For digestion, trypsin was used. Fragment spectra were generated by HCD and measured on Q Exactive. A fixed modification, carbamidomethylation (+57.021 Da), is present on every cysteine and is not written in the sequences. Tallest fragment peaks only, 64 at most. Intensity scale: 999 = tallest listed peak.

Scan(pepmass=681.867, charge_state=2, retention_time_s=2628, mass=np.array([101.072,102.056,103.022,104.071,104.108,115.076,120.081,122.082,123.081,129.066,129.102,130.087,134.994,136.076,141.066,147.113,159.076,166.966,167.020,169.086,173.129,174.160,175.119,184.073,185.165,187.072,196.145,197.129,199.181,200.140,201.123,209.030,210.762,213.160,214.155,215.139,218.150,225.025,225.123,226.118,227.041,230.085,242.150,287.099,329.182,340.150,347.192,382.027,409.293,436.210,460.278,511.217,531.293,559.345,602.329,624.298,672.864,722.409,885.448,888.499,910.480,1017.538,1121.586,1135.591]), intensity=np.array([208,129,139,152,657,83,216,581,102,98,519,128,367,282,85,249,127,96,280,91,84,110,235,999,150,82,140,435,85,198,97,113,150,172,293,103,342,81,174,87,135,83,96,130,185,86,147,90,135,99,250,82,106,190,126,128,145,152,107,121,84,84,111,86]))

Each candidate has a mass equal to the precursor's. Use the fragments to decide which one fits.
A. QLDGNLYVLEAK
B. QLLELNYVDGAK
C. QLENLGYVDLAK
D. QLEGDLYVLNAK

Option A, QLDGNLYVLEAK. A count of matched b and y ions gives 8 for A, 4 for B, 4 for C and 4 for D.

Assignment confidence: 99%
Marked peaks: 101.072 -> a1, 102.056 -> immonium E, 129.102 -> y1-H2O, 130.087 -> y1-NH3, 136.076 -> immonium Y, 147.113 -> y1, 200.140 -> y2-H2O, 201.123 -> y2-NH3, 214.155 -> a2, 218.150 -> y2, 225.123 -> b2-NH3, 242.150 -> b2, 287.099 -> internal DGN, 329.182 -> a3, 340.150 -> b3-NH3, 347.192 -> y3, 460.278 -> y4, 511.217 -> b5-NH3, 559.345 -> y5, 624.298 -> b6-NH3, 672.864 -> parent-H2O++, 722.409 -> y6, 885.448 -> b8-H2O, 1121.586 -> y10